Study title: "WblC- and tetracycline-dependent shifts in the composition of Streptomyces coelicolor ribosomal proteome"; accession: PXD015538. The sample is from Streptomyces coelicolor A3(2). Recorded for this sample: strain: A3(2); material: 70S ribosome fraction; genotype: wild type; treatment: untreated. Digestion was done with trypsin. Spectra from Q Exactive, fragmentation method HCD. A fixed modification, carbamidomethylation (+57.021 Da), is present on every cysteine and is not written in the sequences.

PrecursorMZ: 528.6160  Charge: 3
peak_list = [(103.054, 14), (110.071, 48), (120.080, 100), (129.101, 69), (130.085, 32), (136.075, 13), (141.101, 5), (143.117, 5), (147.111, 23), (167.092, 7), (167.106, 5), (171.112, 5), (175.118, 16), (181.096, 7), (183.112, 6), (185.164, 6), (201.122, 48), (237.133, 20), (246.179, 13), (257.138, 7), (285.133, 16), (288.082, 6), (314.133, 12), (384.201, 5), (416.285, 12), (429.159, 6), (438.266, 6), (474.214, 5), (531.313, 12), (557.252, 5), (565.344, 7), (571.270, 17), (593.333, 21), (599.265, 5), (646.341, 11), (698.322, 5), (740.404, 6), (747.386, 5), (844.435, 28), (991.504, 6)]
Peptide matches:
#1 DLKVHFPTDDGLVK (confident)
Elemental formula: C72H114N18O22; Monoisotopic mass: 1582.8355 Da; Precursor error: -5.9 ppm; Matched intensity: 83%; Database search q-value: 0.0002; From protein: Oligopeptide ABC transporter ATP-binding protein (SCO5479, O86574); Residues: 29-42; Protein's organism: Streptomyces coelicolor; Precursor neutral mass: 1582.826 Da
Interpreted peaks: 120.080 = immonium F, 129.101 = y1-H2O, 110.071 = immonium H, 201.122 = a2, 130.085 = y1-NH3, 844.435 = y8, 147.111 = y1, 593.333 = b5, 237.133 = int(VH), 285.133 = int(HF), 246.179 = y2, 531.313 = y5, 314.133 = int(PTD), 416.285 = y4, 646.341 = y6, 257.138 = int(HF-CO), 565.344 = a5, 740.404 = b6, 438.266 = b4-H2O, 991.504 = y9, 288.082 = int(DDG), 429.159 = int(PTDD), 171.112 = int(GL), 599.265 = int(PTDDGL), 384.201 = int(VHF), 143.117 = int(GL-CO), 747.386 = y7